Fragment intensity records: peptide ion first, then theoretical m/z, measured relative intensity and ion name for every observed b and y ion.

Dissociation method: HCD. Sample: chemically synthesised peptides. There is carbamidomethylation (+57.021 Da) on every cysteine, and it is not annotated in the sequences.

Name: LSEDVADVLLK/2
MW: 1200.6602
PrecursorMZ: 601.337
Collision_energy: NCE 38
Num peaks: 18
147.113 53 y1
201.123 80 b2
260.197 76 y2
330.166 3 b3
373.281 85 y3
445.193 23 b4
472.349 71 y4
544.261 4 b5
587.376 45 y5
615.298 2 b6
658.413 100 y6
730.325 8 b7
757.482 39 y7
829.394 8 b8
872.509 55 y8
942.478 2 b9
1001.551 29 y9
1088.583 43 y10

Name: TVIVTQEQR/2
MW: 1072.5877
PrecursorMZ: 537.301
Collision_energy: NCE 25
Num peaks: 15
175.119 4 y1
201.123 100 b2
303.178 6 y2
314.207 46 b3
331.167 4 y5^2
380.701 2 y6^2
413.276 10 b4
432.220 7 y3
437.243 32 y7^2
486.777 1 y8^2
514.324 2 b5
560.279 12 y4
661.326 57 y5
760.395 47 y6
873.479 64 y7

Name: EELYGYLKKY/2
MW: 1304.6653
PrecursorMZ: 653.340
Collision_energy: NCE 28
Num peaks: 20
182.081 22 y1
259.092 100 b2
310.176 42 y2
372.177 38 b3
386.224 2 y6^2
438.271 29 y3
467.755 23 y7^2
524.297 44 y8^2
535.240 3 b4
551.355 17 y4
562.803 12 b9^2
588.819 14 y9^2
592.261 5 b5
714.419 15 y5
755.325 6 b6
771.440 97 y6
868.409 6 b7
934.503 83 y7
1047.587 44 y8
1124.599 7 b9

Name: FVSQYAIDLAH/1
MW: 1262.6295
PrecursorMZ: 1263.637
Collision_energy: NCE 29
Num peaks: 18
156.077 49 y1
227.114 31 y2
247.144 17 b2
334.176 4 b3
340.198 34 y3
455.225 100 y4
462.235 23 b4
568.309 52 y5
625.298 32 b5
639.346 51 y6
696.335 55 b6
802.409 35 y7
809.419 28 b7
924.446 74 b8
930.468 10 y8
1017.500 33 y9
1037.530 30 b9
1108.567 36 b10

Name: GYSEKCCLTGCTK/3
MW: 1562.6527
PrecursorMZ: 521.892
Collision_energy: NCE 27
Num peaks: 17
147.113 2 y1
221.092 11 b2
248.160 2 y2
283.634 2 y5^2
308.124 2 b3
408.191 2 y3
465.213 12 y4
500.206 1 y8^2
564.254 14 y9^2
565.262 2 b5
566.260 29 y5
628.775 8 y10^2
672.291 100 y11^2
679.344 5 y6
839.375 4 y7
885.323 4 b7
999.406 7 y8

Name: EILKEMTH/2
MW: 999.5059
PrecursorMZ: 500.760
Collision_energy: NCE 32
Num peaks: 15
156.077 100 y1
243.134 37 b2
257.124 28 y2
323.155 14 y5^2
356.218 4 b3
379.697 36 y6^2
388.165 23 y3
436.239 11 y7^2
517.208 48 y4
613.356 2 b5
645.302 61 y5
744.396 4 b6
758.387 69 y6
845.444 5 b7
871.471 2 y7

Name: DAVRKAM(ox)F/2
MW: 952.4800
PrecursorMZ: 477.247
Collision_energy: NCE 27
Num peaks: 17
166.086 12 y1
187.071 17 b2
286.140 3 b3
313.122 19 y2
321.190 6 b6^2
334.681 2 y5^2
384.159 7 y3
384.215 12 y6^2
394.708 47 b7^2
419.734 100 y7^2
442.241 9 b4
512.254 6 y4
570.336 22 b5
641.373 31 b6
668.355 16 y5
767.423 12 y6
788.408 4 b7

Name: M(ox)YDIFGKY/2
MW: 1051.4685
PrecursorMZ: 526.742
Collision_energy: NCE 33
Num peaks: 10
182.081 100 y1
310.176 33 y2
311.106 35 b2
367.198 46 y3
426.133 60 b3
514.266 59 y4
539.217 13 b4
627.350 19 y5
742.377 38 y6
905.440 14 y7

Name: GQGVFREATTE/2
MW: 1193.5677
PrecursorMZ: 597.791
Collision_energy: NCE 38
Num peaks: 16
148.060 51 y1
186.087 71 b2
243.109 39 b3
249.108 61 y2
342.177 4 b4
350.156 5 y3
421.193 3 y4
645.347 6 b6
706.337 18 y6
774.389 9 b7
845.426 19 b8
853.405 64 y7
946.474 24 b9
952.473 12 y8
1009.495 100 y9
1047.522 6 b10

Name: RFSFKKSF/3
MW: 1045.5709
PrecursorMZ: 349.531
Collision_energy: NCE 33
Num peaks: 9
166.086 6 y1
253.118 5 y2
304.177 47 b2
381.213 62 y3
391.209 100 b3
509.308 14 y4
538.277 43 b4
666.372 22 b5
743.409 3 y6